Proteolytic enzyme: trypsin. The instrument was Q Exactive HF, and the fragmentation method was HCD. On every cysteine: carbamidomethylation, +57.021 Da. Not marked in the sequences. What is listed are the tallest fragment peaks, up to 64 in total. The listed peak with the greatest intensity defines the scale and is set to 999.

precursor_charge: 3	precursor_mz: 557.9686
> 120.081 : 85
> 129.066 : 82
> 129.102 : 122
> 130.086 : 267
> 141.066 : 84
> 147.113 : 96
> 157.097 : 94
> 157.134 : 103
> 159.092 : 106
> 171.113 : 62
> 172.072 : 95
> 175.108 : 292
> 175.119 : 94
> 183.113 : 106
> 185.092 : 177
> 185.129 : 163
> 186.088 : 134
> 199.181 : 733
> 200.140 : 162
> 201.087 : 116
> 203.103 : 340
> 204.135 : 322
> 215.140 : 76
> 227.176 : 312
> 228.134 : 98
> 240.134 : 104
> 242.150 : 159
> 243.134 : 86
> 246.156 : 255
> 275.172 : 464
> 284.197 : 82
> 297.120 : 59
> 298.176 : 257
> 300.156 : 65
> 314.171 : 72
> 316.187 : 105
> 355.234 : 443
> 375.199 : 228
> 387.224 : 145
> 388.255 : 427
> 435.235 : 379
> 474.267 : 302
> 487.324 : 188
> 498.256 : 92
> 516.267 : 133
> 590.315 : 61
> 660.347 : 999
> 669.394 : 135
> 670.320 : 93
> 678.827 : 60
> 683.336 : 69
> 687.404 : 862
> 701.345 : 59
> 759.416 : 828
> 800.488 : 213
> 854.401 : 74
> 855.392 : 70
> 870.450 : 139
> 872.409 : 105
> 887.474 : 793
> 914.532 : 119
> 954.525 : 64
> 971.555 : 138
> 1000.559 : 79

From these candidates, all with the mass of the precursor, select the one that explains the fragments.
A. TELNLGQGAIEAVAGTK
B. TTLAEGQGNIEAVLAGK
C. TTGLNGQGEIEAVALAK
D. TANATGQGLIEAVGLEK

Candidate B.

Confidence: high
Peaks accounted for: y1-H2O (129.102); y1-NH3 (130.086); y1 (147.113); a2 (175.108); b2-H2O (185.092); b2 (203.103); y2 (204.135); internal LAG (242.150); y3 (275.172); internal AVL (284.197); b3-H2O (298.176); internal EAV (300.156); internal LAE (314.171); b3 (316.187); b4 (387.224); y4 (388.255); y5 (487.324); b5-H2O (498.256); b5 (516.267); y7-H2O (669.394); b7-H2O (683.336); y7 (687.404); b7 (701.345); y8 (800.488); b9-H2O (854.401); b9-NH3 (855.392); b9 (872.409); y9 (914.532); y10-NH3 (954.525); y10 (971.555)
Probably co-isolated: LLQVWVEAR, 2+, precursor 557.32. Ions: y1 (175.119); b2 (227.176); y2 (246.156); b3 (355.234); y3 (375.199); y4 (474.267); y5 (660.347); y6 (759.416); y7 (887.474); y8 (1000.559)